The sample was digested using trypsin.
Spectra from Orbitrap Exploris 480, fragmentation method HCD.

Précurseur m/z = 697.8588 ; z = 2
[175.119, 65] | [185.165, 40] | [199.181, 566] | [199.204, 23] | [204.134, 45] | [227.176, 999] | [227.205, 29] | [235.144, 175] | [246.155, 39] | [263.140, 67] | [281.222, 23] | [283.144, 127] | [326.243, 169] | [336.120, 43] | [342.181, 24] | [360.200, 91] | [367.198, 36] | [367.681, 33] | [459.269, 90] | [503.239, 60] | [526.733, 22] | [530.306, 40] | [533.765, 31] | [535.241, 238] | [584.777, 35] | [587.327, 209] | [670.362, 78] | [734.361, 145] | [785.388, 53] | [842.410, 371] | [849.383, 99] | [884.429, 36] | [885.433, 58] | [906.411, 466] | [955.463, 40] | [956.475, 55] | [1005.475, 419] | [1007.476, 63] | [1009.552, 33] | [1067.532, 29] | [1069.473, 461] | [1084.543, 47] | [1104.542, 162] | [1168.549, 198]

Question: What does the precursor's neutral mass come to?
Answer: Applying (m/z − 1.00728) × 2 yields 1393.703 Da.

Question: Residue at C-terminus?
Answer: R (arginine).

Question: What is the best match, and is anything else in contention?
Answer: LLVYGDM(ox)GAVNAR (confident)

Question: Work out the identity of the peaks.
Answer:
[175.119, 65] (y1) | [185.165, 40] (?) | [199.181, 566] (a2) | [199.204, 23] (?) | [204.134, 45] (?) | [227.176, 999] (b2) | [227.205, 29] (?) | [235.144, 175] (VY-CO internal) | [246.155, 39] (y2) | [263.140, 67] (VY internal) | [281.222, 23] (?) | [283.144, 127] (?) | [326.243, 169] (b3) | [336.120, 43] (YGD internal) | [342.181, 24] (?) | [360.200, 91] (y3) | [367.198, 36] (?) | [367.681, 33] (y7²⁺) | [459.269, 90] (y4) | [503.239, 60] (y10-CH4SO²⁺) | [526.733, 22] (y10-NH3²⁺) | [530.306, 40] (y5) | [533.765, 31] (?) | [535.241, 238] (y10²⁺) | [584.777, 35] (y11²⁺) | [587.327, 209] (y6) | [670.362, 78] (y7-CH4SO) | [734.361, 145] (y7) | [785.388, 53] (y8-CH4SO) | [842.410, 371] (y9-CH4SO) | [849.383, 99] (y8) | [884.429, 36] (?) | [885.433, 58] (?) | [906.411, 466] (y9) | [955.463, 40] (?) | [956.475, 55] (?) | [1005.475, 419] (y10-CH4SO) | [1007.476, 63] (?) | [1009.552, 33] (?) | [1067.532, 29] (?) | [1069.473, 461] (y10) | [1084.543, 47] (?) | [1104.542, 162] (y11-CH4SO) | [1168.549, 198] (y11)

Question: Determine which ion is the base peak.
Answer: Peak m/z 227.176 -> b2: the first 2 residues (LL), charge 1+.

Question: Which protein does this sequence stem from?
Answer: Purple acid phosphatase (RvY_10399-1, A0A1D1VKD8, Ramazzottius varieornatus), residues 138 to 150.